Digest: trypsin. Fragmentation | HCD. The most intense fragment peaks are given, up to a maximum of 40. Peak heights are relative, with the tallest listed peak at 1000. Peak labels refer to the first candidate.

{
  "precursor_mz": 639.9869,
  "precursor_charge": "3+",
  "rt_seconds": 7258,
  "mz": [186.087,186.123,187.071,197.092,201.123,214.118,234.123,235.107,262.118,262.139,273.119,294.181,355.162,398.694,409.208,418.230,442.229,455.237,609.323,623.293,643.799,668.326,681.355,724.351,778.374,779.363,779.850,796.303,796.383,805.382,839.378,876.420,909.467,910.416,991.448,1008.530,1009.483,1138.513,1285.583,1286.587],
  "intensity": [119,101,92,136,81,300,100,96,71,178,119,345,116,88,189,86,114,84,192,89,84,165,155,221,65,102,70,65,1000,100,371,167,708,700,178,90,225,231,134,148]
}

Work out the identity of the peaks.
294.181 is y2 +FK; 409.208 is y3 +D; 609.323 is y5 +SL; 724.351 is y6 +D; 839.378 is y7 +D; 910.416 is y8 +A; 1009.483 is y9 +V; 442.229 is b4; 681.355 is b7 +PAA; 796.383 is b8 +D; 398.694 is b8++; 909.467 is b9 +L; 455.237 is b9++; 1008.530 is b10 +V; 778.374 is b8-H2O; 779.363 is b8-NH3; 187.071 is int. AD; 201.123 is int. SL; 355.162 is int. PAAD

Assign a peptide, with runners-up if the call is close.
KPDTPAADLVADDSLDFK
Match probability: 99%
Alternative assignments: nothing close
Further peaks fit a co-eluting peptide: VNFSGQFFDAHSYGVDK, 3+, precursor 639.96. Ions: 214.118 is b2; 262.139 is y2; 418.230 is y4; 668.326 is y6; 805.382 is y7; 876.420 is y8; 991.448 is y9; 1138.513 is y10; 1285.583 is y11